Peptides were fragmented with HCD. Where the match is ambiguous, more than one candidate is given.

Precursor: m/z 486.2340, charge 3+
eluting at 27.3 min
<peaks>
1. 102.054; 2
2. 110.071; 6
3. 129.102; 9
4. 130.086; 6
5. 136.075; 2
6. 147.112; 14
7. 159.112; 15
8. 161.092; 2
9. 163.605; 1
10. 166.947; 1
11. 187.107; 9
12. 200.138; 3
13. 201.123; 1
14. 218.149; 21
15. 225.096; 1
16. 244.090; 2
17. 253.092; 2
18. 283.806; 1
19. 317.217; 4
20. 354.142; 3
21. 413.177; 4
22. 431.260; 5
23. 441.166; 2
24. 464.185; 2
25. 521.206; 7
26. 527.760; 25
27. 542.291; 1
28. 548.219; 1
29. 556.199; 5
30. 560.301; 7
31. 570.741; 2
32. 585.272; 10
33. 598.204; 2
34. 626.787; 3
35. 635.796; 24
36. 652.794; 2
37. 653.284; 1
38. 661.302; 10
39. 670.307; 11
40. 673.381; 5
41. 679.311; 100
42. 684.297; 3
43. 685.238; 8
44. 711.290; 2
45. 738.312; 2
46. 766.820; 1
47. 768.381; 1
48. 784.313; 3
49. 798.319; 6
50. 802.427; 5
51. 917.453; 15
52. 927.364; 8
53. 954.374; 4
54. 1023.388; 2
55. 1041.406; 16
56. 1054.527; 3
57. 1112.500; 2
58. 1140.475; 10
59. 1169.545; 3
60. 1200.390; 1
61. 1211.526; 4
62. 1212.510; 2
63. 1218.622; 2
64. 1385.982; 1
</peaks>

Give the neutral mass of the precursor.
(m/z − 1.00728) × 3 = 1455.680 Da.

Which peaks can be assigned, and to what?
147.112 -> y1+ +K | 218.149 -> y2+ +A | 317.217 -> y3+ +V | 159.112 -> y3++ | 431.260 -> y4+ +N | 560.301 -> y5+ +E | 673.381 -> y6+ +I | 802.427 -> y7+ +E | 917.453 -> y8+ +D | 527.760 -> y9++ +H | 1169.545 -> y10+ +D | 585.272 -> y10++ | 635.796 -> y11++ +T | 679.311 -> y12++ +S | 187.107 -> b2+ +VS | 784.313 -> b7+ | 1140.475 -> b10+ +IEN | 570.741 -> b10++ | 129.102 -> y1-H2O+ | 130.086 -> y1-NH3+ | 200.138 -> y2-H2O+ | 201.123 -> y2-NH3+ | 542.291 -> y5-H2O+ | 626.787 -> y11-H2O++ | 670.307 -> y12-H2O++ | 225.096 -> internal-DH-CO | 244.090 -> internal-EN | 253.092 -> internal-DH | 354.142 -> internal-TDH | 102.054 -> imm. E | 110.071 -> imm. H

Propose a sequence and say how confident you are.
VSTDHDEIENVAK, probability 99%

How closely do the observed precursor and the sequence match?
The deviation from the calculated m/z of 486.2353 is -2.7 ppm.

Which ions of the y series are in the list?
y1, y2, y3, y4, y5, y6, y7, y8, y9, y10, y11 and y12.

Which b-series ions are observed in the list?
b2, b7 and b10.